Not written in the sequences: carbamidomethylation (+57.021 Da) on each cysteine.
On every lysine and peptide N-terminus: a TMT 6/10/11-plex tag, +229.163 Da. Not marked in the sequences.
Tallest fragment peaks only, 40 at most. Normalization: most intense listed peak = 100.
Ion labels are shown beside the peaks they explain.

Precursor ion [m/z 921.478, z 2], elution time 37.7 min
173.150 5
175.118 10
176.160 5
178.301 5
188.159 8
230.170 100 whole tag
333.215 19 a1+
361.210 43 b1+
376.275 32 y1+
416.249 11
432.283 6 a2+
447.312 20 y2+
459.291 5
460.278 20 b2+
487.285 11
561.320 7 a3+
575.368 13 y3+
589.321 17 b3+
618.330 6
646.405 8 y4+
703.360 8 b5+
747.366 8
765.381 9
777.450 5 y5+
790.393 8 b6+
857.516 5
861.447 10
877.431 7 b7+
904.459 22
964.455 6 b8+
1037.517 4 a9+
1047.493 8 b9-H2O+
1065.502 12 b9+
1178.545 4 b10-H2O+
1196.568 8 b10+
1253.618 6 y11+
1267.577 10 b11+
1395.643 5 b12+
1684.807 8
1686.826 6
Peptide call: MVEGGSSSTMAQAK (prob. 0.99)
Formula: C70[13C]8H134N18[15N]2O26S2
Calculated monoisotopic mass: 1840.9429 Da
Intensity explained: 73%
Backbone bonds with an ion: 12 of 13
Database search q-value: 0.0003
Protein: Uroporphyrinogen decarboxylase (Urod, P70697)
Taxon: Mus musculus
Observed mass: 1840.941 Da
Peptide ends: one end was not made by the enzyme
Residues whose order the peaks leave open: none

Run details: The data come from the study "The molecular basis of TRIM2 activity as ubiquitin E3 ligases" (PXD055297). The study covers Homo sapiens and Mus musculus. Conditions of this sample: method: TMT isobaric labelling, high pH reversed-phase fractionation, nanoLC-MS/MS DDA; fraction: fraction 11. Proteins were cut into peptides with trypsin. Peptides were fragmented with HCD.